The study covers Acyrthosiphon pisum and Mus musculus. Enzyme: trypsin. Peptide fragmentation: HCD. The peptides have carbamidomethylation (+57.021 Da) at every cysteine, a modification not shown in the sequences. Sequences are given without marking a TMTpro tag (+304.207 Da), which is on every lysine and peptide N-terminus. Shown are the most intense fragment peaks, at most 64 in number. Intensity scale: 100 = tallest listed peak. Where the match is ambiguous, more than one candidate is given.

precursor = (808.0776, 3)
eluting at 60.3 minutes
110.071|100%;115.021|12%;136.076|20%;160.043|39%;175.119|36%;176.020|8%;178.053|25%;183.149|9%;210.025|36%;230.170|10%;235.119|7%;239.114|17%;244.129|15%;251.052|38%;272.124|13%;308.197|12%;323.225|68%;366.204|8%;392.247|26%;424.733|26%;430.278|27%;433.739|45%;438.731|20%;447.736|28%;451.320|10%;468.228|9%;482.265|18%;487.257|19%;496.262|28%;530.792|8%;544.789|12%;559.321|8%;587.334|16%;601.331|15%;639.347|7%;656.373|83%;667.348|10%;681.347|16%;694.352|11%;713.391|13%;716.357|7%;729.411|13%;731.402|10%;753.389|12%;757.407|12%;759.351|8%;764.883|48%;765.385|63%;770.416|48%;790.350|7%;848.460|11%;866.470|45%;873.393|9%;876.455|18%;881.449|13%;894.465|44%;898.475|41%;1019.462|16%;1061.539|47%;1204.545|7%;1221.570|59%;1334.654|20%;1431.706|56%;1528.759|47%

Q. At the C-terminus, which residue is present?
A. Arginine [R].

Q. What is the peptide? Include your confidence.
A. {"HTTSYPPLCYQNPEAALR": "almost certain, 99%"}

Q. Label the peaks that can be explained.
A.
* 175.119 = y1+ +R
* 430.278 = y4+ +AAL
* 559.321 = y5+ +E
* 656.373 = y6+ +P
* 770.416 = y7+ +N
* 898.475 = y8+ +Q
* 1061.539 = y9+ +Y
* 1221.570 = y10+ +C
* 1334.654 = y11+ +L
* 1431.706 = y12+ +P
* 716.357 = y12++
* 1528.759 = y13+ +P
* 764.883 = y13++
* 731.402 = b4+
* 366.204 = b4++
* 894.465 = b5+ +Y
* 447.736 = b5++
* 496.262 = b6++ +P
* 544.789 = b7++ +P
* 601.331 = b8++ +L
* 681.347 = b9++ +C
* 639.347 = y6-NH3+
* 753.389 = y7-NH3+
* 881.449 = y8-NH3+
* 1204.545 = y10-NH3+
* 713.391 = b4-H2O+
* 876.455 = b5-H2O+
* 438.731 = b5-H2O++
* 487.257 = b6-H2O++
* 866.470 = a5+
* 272.124 = int(EAA)
* 308.197 = int(PPL)
* 468.228 = int(PPLC)
* 482.265 = int(PEAAL)
* 759.351 = int(PPLCYQ)
* 110.071 = imm. H
* 136.076 = imm. Y
* 765.385 = y13++ 13C

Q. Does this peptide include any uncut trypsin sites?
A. Zero missed sites.

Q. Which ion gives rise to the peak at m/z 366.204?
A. The ion observed at m/z 366.204 is b4++. It represents the first 4 residues (HTTS), charge 2+.

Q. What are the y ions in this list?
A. y1, y4, y5, y6, y7, y8, y9, y10, y11, y12 and y13.

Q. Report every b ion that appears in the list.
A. b4, b5, b6, b7, b8 and b9.